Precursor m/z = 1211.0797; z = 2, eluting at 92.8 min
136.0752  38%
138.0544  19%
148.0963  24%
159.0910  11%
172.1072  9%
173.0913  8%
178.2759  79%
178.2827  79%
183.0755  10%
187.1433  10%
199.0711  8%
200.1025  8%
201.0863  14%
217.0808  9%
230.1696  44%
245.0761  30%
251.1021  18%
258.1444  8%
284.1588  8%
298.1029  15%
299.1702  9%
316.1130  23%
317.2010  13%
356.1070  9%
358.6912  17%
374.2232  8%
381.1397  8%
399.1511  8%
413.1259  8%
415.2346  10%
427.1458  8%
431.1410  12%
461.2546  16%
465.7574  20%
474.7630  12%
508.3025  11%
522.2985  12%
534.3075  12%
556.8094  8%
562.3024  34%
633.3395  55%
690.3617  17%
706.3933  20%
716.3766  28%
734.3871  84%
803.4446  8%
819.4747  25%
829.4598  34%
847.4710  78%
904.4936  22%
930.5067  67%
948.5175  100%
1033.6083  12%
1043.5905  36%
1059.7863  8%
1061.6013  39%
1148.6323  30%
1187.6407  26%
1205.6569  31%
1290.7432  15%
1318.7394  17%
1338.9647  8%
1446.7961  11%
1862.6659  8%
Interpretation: (tmt)-SGSTATLTISGLQAEDEADYY
Probability correct: 0.50
Lower-ranked matches: (tmt)-SGSTATLTISGIQAEDEADYY (0.50)
These differ only by I and L, which have the same mass.
Observed mass: 2420.145 Da
Ion assignments (first sequence): [(136.0752, "imm Y"), (172.1072, "int(QA-28)"), (173.0913, "int(TA)"), (183.0755, "int(AE-18)"), (200.1025, "int(QA)"), (201.0863, "int(AE)"), (217.0808, "int(ED-28)"), (230.1696, "intact tag"), (245.0761, "int(ED)"), (258.1444, "int(ISG)"), (298.1029, "int(AED-18)"), (299.1702, "int(GLQ)"), (316.1130, "int(AED)"), (317.2010, "b1"), (374.2232, "b2"), (431.1410, "int(DEAD)"), (461.2546, "b3"), (534.3075, "a4"), (562.3024, "b4"), (633.3395, "b5"), (706.3933, "a6"), (716.3766, "b6-18"), (734.3871, "b6"), (819.4747, "a7"), (829.4598, "b7-18"), (847.4710, "b7"), (930.5067, "b8-18"), (948.5175, "b8"), (1033.6083, "a9"), (1043.5905, "b9-18"), (1061.6013, "b9"), (1148.6323, "b10"), (1187.6407, "b11-18"), (1205.6569, "b11"), (1290.7432, "a12"), (1318.7394, "b12"), (1446.7961, "b13")]

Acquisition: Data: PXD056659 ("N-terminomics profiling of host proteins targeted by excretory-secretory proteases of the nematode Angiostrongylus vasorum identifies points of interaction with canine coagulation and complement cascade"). Organisms in this study: Canis lupus familiaris and Angiostrongylus vasorum. Conditions of this sample: material: plasma (citrate); health: healthy; tmt channels: Angiostrongylus vasorum ESP-treated and PBS control, 5 dogs each; extract: post-polymer N-terminal peptides (TAILS). The proteins underwent trypsin digestion. Spectra were acquired by HCD fragmentation; the instrument was Orbitrap Fusion Lumos.